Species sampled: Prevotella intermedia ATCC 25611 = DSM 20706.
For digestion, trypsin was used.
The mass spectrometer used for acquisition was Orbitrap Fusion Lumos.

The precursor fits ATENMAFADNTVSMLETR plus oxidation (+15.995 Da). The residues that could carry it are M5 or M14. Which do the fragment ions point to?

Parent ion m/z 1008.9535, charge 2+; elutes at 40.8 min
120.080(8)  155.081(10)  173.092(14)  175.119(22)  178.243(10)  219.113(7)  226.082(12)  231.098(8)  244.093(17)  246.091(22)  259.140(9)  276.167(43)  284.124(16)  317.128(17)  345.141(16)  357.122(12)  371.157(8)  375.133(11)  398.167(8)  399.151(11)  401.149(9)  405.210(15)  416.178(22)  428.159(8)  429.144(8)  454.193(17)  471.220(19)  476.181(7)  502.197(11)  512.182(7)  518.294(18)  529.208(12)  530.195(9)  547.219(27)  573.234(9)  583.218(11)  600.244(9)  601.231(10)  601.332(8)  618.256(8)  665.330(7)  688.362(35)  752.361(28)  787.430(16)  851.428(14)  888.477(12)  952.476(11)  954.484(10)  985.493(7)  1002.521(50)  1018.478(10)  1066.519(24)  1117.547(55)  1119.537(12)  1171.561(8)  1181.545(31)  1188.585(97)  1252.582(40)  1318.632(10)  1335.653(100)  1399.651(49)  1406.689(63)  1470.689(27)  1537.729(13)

Judged by y10 at 1181.545, y11 at 1252.582 and y12 at 1399.651, the fit is to M14 and not to M5. It sits on M14: ATENMAFADNTVSM(ox)LETR.

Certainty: 0.99
Fragment assignments:
m/z 175.119: y1
m/z 276.167: y2
m/z 405.210: y3
m/z 518.294: y4
m/z 665.330: y5
m/z 752.361: y6
m/z 851.428: y7
m/z 952.476: y8
m/z 1066.519: y9
m/z 1181.545: y10
m/z 1252.582: y11
m/z 1399.651: y12
m/z 1470.689: y13
m/z 173.092: b2
m/z 416.178: b4
m/z 547.219: b5
m/z 618.256: b6
m/z 259.140: y2-NH3
m/z 601.332: y5-CH4SO
m/z 688.362: y6-CH4SO
m/z 787.430: y7-CH4SO
m/z 888.477: y8-CH4SO
m/z 1002.521: y9-CH4SO
m/z 1117.547: y10-CH4SO
m/z 1188.585: y11-CH4SO
m/z 1335.653: y12-CH4SO
m/z 1406.689: y13-CH4SO
m/z 1537.729: y14-CH4SO
m/z 155.081: b2-H2O
m/z 284.124: b3-H2O
m/z 398.167: b4-H2O
m/z 399.151: b4-NH3
m/z 529.208: b5-H2O
m/z 530.195: b5-NH3
m/z 600.244: b6-H2O
m/z 601.231: b6-NH3
m/z 219.113: internal AF
m/z 226.082: internal EN-H2O
m/z 231.098: internal TE
m/z 244.093: internal EN
m/z 246.091: internal NM
m/z 317.128: internal NMA
m/z 345.141: internal TEN
m/z 357.122: internal ENM-H2O
m/z 375.133: internal ENM
m/z 476.181: internal TENM
m/z 120.080: imm(F)